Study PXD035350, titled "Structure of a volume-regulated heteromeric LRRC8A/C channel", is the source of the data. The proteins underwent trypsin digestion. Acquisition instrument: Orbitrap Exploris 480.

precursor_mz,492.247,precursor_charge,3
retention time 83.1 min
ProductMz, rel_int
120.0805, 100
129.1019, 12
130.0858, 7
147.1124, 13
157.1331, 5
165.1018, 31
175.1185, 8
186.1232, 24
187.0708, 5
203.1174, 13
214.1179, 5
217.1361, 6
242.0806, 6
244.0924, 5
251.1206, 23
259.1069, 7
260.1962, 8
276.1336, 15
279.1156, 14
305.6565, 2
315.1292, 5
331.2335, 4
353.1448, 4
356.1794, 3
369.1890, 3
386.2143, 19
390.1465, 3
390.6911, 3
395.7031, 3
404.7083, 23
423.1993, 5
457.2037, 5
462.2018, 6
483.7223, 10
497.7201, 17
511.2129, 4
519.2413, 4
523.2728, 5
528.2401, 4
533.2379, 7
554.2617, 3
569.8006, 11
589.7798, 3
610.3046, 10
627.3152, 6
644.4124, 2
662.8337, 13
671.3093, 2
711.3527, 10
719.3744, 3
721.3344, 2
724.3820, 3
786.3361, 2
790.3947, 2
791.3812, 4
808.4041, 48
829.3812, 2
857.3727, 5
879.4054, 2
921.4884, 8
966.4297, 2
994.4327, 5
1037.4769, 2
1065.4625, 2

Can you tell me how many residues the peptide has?
Residues: 12.

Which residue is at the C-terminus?
Arginine (R)

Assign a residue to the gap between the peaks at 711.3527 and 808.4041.
The spacing of 97.0514 matches proline (P), whose residue mass is 97.0528.

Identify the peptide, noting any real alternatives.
{"FQFMLPTSHPNR": "secure, 99%"}

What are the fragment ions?
immonium F = 120.0805, y_1 = 175.1185, int. FM-CO = 251.1206, b_2-NH3 = 259.1069, b_2 = 276.1336, int. FM = 279.1156, y_5^2+ = 305.6565, y_6^2+ = 356.1794, y_3-NH3 = 369.1890, y_3 = 386.2143, y_7-H2O^2+ = 395.7031, y_7^2+ = 404.7083, b_3 = 423.1993, y_4 = 523.2728, y_5 = 610.3046, y_6 = 711.3527, y_7-H2O = 790.3947, y_7-NH3 = 791.3812, y_7 = 808.4041, y_8 = 921.4884

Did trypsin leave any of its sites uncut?
No site was missed.

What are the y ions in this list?
y1, y3, y4, y5, y6, y7 and y8.